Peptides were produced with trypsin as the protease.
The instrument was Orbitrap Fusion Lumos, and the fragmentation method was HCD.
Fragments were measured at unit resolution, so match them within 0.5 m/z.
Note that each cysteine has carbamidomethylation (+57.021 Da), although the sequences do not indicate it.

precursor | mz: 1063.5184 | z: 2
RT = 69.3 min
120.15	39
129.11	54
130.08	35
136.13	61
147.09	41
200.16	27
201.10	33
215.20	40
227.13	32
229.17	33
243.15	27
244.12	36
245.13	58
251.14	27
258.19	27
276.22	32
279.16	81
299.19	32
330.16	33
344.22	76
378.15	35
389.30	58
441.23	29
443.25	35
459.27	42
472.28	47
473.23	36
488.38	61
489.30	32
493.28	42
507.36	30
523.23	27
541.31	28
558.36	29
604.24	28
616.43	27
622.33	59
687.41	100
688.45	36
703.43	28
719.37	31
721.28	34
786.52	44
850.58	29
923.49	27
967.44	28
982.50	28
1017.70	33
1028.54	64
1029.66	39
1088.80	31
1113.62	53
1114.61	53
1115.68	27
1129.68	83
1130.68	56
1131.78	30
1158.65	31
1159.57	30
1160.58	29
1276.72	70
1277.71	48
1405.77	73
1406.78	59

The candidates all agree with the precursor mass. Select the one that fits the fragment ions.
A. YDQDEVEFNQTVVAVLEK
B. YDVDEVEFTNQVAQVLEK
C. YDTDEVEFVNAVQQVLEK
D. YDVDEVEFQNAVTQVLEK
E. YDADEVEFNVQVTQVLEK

The answer is YDVDEVEFTNQVAQVLEK, option B. The counts of b and y ions that match are 6 for A, 18 for B, 7 for C, 15 for D and 6 for E.

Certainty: 99%
Marked peaks:
  147.09 y1
  276.22 y2
  389.30 y3
  488.38 y4
  616.43 y5
  687.41 y6
  786.52 y7
  1028.54 y9
  1129.68 y10
  1276.72 y11
  1405.77 y12
  279.16 b2
  378.15 b3
  493.28 b4
  622.33 b5
  721.28 b6
  850.58 b7
  129.11 y1-18
  258.19 y2-18
  604.24 b5-18
  251.14 a2
  703.43 b6-18 or y12^2
  120.15 F immonium
  688.45 y6+i
  1029.66 y9+i
  1130.68 y10+i
  1277.71 y11+i
  1406.78 y12+i